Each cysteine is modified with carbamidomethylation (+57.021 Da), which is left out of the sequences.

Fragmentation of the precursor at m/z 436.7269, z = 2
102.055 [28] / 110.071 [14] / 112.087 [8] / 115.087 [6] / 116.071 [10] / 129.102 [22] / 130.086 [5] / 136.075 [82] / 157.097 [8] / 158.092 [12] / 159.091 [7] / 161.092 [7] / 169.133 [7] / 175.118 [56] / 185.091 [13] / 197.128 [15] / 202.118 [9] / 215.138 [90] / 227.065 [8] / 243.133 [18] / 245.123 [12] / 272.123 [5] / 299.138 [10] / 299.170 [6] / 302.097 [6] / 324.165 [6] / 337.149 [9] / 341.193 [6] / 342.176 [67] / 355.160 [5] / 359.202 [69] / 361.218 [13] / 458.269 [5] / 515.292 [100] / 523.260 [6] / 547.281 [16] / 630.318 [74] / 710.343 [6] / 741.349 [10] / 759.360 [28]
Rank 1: LQ(+0.98)DGVPSR (prob. 99%)
Chemical formula: C36H61N11O14
Precursor mass error: -0.8 ppm
Explained intensity: 71%
Cleavages seen: 6 of 7
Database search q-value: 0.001
Order not fixed by the main ion series: P6-S7
Annotation:
112.09 → imm. R-NH3
129.10 → int(GV-CO)
157.10 → int(GV)
158.09 → y1-NH3
169.13 → int(VP-CO)
175.12 → y1
185.09 → int(PS)
197.13 → int(VP)
215.14 → a2
243.13 → b2
245.12 → y2-NH3
272.12 → int(DGV)
302.10 → int(Q(+0.98)DG)
341.19 → y3-H2O
342.18 → y3-NH3
359.20 → y3
458.27 → y4
515.29 → y5
630.32 → y6
741.35 → y7-H2O
759.36 → y7

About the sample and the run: Taxon: Rattus norvegicus. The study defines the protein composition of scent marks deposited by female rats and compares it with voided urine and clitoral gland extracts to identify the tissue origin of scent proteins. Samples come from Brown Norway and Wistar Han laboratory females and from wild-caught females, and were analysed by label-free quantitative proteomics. The protease here was trypsin.